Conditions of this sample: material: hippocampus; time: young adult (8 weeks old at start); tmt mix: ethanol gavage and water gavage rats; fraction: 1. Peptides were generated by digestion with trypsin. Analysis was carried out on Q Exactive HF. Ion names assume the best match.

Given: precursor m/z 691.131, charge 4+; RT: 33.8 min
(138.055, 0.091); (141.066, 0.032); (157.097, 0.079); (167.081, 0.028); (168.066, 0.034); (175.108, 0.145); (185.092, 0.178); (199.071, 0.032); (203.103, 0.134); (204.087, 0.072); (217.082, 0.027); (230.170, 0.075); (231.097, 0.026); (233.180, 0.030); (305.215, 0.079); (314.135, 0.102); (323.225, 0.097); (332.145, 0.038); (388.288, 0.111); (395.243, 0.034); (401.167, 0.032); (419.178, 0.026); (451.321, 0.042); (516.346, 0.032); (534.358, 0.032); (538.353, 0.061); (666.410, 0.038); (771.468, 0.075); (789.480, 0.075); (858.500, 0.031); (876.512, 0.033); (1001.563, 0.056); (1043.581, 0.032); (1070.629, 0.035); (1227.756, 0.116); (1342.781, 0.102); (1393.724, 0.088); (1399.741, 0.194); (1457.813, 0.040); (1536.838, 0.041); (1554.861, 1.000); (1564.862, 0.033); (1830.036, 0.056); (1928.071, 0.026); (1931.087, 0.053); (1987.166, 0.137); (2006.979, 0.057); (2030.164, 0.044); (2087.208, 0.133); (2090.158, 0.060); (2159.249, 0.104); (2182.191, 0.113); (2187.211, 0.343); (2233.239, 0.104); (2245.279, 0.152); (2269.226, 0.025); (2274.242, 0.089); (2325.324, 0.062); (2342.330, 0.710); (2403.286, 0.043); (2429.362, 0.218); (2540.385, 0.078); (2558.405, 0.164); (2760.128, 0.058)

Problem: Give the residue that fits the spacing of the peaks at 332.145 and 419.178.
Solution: The observed gap, 87.033, agrees with the residue mass of serine (S), 87.032.

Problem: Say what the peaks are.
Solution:
- 451.321: y1
- 538.353: y2
- 666.410: y3
- 1227.756: y5
- 1342.781: y6
- 1457.813: y7
- 1554.861: y8
- 1987.166: y9
- 2159.249: y11
- 203.103: b2
- 332.145: b3
- 419.178: b4
- 1536.838: y8-H2O
- 2325.324: y13-H2O
- 185.092: b2-H2O
- 314.135: b3-H2O
- 401.167: b4-H2O
- 175.108: a2
- 789.480: internal PSATK[TMTpro]
- 305.215: tag ion

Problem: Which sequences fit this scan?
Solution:
1. TTESPSATK[TMTpro]PDDK[TMTpro]EQSK[TMTpro] (99%)